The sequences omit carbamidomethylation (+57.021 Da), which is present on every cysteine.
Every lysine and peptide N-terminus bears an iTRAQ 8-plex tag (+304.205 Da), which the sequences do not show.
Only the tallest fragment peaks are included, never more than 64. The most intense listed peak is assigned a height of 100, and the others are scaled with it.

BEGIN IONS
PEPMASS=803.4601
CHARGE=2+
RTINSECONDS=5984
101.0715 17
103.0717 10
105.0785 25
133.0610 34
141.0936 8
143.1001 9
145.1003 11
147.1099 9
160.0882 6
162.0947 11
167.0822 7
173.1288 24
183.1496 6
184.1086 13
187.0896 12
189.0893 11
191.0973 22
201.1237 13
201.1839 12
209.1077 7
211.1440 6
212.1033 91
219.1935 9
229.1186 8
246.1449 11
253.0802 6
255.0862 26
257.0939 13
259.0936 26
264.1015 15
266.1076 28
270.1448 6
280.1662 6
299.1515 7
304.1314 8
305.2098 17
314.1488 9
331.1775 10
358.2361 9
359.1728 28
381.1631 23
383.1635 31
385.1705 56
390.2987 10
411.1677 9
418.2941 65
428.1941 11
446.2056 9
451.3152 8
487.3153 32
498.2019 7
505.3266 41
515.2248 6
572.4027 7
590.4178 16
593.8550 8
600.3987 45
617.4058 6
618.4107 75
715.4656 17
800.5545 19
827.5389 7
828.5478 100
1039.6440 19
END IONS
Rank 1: ISLPLPNFSSLN [99%]
PTMs: only the fixed ones
Elemental formula: C67[13C]7H120N17[15N]O21
Precursor mass error: -1.5 ppm
Cleavages seen: 8 of 11
Residues the ladder does not order: P6-N7, F8-S10
Fragment ions: 133.0610 [y1 +N], 246.1449 [y2 +L], 418.2941 [b1 +I], 505.3266 [b2 +S], 618.4107 [b3 +L], 715.4656 [b4 +P], 828.5478 [b5 +L], 1039.6440 [b7 +PN], 229.1186 [y2-NH3], 487.3153 [b2-H2O], 600.3987 [b3-H2O], 390.2987 [a1], 590.4178 [a3], 800.5545 [a5], 359.1728 [int. PNF], 446.2056 [int. PNFS], 305.2098 [cleaved tag]

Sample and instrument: This one is from Homo sapiens. The proteins were cleaved with trypsin. Tandem mass spectra were obtained on Q Exactive.